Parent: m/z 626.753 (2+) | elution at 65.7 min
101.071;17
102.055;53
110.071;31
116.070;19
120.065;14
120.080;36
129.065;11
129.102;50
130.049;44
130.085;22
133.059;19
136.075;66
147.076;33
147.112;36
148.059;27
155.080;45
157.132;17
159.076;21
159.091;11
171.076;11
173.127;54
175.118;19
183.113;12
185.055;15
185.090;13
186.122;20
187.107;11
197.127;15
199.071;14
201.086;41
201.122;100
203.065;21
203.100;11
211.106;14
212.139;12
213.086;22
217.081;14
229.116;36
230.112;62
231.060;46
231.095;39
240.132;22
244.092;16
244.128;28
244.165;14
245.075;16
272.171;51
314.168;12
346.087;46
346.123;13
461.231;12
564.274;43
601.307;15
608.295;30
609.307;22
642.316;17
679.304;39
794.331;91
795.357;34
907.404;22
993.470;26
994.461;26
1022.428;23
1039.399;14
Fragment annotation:
* 175.12 = y1 +R
* 272.17 = y2 +P
* 564.27 = y4 +YE
* 679.30 = y5 +D
* 794.33 = y6 +D
* 907.40 = y7 +L
* 1022.43 = y8 +D
* 231.06 = b2 +DD
* 346.09 = b3 +D
* 203.07 = a2
* 102.06 = E immonium
* 136.08 = Y immonium
Interpretation: DDDLDDYEPR
Confidence: 0.99
PTMs: none | Chemical formula: C51H73N13O24 | Backbone bonds with an ion: 7 of 9 | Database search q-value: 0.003 | Organism: Blautia producta

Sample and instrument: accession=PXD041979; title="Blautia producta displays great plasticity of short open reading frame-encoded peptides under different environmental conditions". Derived from Blautia producta ATCC 27340 = DSM 2950. Recorded for this sample: strain: DSM 2950; genome: CP039126; material: cells; time: exponential phase; medium: YCFA; extract: low-molecular-weight fraction, basic depletion (ACN/TEAB). The proteins had been digested by trypsin. Fragmentation | HCD.